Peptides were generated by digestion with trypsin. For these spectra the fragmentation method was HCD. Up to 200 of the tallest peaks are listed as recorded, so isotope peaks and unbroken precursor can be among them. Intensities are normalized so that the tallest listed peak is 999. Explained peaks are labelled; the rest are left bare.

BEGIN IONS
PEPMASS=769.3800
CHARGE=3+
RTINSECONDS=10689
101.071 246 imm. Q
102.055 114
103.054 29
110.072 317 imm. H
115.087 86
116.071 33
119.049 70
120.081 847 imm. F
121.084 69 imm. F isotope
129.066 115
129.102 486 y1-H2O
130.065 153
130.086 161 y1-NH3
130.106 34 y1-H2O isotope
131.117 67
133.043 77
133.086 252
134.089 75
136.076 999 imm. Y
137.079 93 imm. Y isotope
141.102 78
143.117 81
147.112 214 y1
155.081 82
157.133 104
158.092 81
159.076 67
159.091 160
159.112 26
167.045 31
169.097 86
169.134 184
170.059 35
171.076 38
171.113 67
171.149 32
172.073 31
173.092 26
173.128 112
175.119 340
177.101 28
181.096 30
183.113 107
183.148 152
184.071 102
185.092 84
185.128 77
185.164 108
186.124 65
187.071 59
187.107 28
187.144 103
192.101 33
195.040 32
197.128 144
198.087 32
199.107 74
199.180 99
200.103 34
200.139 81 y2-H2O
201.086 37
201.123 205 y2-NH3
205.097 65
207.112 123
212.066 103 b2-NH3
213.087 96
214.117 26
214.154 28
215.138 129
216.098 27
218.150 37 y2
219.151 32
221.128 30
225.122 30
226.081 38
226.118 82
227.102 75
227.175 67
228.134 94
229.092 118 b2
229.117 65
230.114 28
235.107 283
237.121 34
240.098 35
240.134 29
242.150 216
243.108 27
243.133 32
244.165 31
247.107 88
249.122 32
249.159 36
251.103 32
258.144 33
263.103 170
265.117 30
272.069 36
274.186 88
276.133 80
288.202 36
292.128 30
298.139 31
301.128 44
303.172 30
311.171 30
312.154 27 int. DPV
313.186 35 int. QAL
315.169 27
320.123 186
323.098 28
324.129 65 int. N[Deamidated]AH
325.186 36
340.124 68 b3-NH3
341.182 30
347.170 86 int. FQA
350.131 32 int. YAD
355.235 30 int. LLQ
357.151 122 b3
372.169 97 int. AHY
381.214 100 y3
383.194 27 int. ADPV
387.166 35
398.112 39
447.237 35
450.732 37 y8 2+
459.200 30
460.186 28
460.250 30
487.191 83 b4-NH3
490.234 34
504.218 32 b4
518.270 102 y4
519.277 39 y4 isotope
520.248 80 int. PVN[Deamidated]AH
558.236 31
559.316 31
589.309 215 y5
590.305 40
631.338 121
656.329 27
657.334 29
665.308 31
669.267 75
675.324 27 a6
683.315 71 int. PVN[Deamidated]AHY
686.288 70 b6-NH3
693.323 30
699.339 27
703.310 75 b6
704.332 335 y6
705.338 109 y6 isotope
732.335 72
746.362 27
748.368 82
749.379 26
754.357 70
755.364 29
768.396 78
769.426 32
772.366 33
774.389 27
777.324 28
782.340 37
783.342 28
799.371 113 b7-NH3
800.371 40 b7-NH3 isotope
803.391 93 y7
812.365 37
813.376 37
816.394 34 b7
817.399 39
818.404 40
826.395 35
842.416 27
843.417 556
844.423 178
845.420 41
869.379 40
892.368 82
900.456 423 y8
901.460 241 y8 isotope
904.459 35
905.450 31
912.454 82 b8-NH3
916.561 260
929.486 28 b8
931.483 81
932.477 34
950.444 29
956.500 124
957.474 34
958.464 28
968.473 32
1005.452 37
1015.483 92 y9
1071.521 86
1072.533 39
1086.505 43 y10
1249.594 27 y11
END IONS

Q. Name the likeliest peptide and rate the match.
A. NNQFQALLQYADPVN[Deamidated]AHYAK (99%)